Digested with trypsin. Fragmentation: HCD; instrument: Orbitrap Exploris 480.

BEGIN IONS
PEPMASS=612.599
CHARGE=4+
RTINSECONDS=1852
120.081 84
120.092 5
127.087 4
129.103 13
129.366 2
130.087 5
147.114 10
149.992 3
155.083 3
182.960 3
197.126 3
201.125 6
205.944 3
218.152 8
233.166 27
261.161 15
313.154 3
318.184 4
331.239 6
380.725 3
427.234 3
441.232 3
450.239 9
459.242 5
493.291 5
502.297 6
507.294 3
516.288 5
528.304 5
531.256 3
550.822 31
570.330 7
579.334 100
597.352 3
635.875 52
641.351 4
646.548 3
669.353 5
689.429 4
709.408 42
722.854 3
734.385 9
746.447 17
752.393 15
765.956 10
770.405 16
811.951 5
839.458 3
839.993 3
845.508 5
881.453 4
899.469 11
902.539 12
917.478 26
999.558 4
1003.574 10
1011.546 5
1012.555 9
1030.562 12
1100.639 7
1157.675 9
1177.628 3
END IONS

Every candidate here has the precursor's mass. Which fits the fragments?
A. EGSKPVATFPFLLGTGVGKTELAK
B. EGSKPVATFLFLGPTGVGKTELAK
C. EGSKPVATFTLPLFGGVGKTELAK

Candidate B. The matched b and y ions number 14 for A, 22 for B and 12 for C.

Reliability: very high, 99%
Assigned peaks: immonium F 120.081, int. GP-CO 127.087, y1-H2O 129.103, y1-NH3 130.087, y1 147.114, int. GP 155.083, y2-NH3 201.125, y2 218.152, int. FL-CO 233.166, int. FL 261.161, int. GPTG 313.154, int. FLG 318.184, y3 331.239, b9-H2O 2+ 450.239, b9 2+ 459.242, y10-H2O 2+ 493.291, y10 2+ 502.297, int. PVATF 516.288, y11 2+ 550.822, y12-H2O 2+ 570.330, y12 2+ 579.334, y13 2+ 635.875, b7 669.353, y6 689.429, y14 2+ 709.408, y7 746.447, b8-H2O 752.393, y15 2+ 765.956, b8 770.405, y8 845.508, b9-H2O 899.469, y9 902.539, b9 917.478, y10 1003.574, b10-H2O 1012.555, b10 1030.562, y11 1100.639, y12 1157.675, b11 1177.628